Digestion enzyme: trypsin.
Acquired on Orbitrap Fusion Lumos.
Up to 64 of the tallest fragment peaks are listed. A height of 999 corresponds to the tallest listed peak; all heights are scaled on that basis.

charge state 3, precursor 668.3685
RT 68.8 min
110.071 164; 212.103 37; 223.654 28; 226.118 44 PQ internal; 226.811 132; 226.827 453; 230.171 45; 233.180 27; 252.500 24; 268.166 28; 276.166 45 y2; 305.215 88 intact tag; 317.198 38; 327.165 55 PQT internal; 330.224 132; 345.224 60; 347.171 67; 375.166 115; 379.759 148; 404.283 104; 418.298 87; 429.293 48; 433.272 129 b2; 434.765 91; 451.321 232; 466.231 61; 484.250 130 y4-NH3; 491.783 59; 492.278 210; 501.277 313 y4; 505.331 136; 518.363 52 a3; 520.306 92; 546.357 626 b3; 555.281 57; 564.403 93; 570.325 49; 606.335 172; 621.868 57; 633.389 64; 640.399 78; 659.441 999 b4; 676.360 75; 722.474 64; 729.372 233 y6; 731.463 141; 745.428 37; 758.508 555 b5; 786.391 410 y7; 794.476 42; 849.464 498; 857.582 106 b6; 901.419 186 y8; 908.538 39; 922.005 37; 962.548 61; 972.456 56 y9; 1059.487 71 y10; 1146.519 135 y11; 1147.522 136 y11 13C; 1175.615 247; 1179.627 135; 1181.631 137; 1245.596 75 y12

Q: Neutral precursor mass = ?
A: Evaluating 3 × (m/z − 1.00728) gives 2002.084 Da.

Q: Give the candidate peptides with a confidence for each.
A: [+304.2071]-GAILVVSSADGPMPQTR (0.99)